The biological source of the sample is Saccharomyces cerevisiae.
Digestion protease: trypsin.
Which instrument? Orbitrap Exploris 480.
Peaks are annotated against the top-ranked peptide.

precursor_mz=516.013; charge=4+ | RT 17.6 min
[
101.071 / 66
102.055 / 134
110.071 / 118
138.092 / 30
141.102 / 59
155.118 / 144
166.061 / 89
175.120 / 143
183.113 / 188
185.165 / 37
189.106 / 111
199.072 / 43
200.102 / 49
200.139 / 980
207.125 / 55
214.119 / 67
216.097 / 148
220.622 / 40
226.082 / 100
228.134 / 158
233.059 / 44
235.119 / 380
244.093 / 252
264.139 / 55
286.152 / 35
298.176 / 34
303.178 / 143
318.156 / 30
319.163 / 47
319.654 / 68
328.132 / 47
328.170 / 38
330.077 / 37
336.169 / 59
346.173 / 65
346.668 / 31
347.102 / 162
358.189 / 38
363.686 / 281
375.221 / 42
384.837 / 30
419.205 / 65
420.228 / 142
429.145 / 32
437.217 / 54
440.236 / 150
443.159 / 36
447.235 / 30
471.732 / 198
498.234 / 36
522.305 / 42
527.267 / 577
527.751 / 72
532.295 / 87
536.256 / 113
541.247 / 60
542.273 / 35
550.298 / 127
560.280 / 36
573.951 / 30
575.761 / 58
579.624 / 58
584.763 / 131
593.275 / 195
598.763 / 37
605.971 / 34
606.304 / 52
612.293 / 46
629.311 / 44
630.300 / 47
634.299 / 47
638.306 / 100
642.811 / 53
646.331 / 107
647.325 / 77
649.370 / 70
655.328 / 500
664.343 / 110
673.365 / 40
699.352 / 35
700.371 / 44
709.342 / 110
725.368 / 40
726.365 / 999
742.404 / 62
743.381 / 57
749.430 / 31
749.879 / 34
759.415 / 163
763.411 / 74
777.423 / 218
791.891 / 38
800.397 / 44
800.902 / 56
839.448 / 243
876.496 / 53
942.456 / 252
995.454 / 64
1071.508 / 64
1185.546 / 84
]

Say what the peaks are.
Q immonium 101.071; E immonium 102.055; H immonium 110.071; y1+ 175.120; int. AQ 200.102; a2+ 200.139; int. PH-CO 207.125; int. VN 214.119; int. QS 216.097; y3++ 220.622; int. NE-H2O 226.082; b2+ 228.134; int. EC 233.059; int. PH 235.119; int. NE 244.093; y4++ 264.139; y2-NH3+ 286.152; y2+ 303.178; int. PHT-H2O 318.156; y5-H2O++ 319.163; y5-NH3++ 319.654; y5++ 328.170; int. PHT 336.169; int. NEC 347.102; y6++ 363.686; y7++ 420.228; int. PHTT 437.217; y3+ 440.236; y8++ 471.732; y4+ 527.267; y9++ 536.256; int. PHTTL 550.298; y15+++ 579.624; y10-NH3++ 584.763; y10++ 593.275; y11-NH3++ 634.299; y5-NH3+ 638.306; y11++ 642.811; b6-H2O+ 646.331; b6-NH3+ 647.325; int. PHTTLV 649.370; y5+ 655.328; b6+ 664.343; y12++ 699.352; y6-NH3+ 709.342; y6+ 726.365; a7+ 749.430; y13++ 749.879; b7-H2O+ 759.415; b7+ 777.423; y14-NH3++ 791.891; y14++ 800.397; y14++ isotope 800.902; y7+ 839.448; b8+ 876.496; y8+ 942.456; y9+ 1071.508; y10+ 1185.546

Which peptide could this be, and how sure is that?
NLPHTTLVNECIAQSHQR
Reliability: secure
Runners-up: none found

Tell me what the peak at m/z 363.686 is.
Ion y6++ is the peak at m/z 363.686: the last 6 residues (AQSHQR), charge 2+.

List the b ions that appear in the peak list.
b2, b6, b7 and b8.

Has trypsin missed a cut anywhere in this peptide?
The peptide contains none.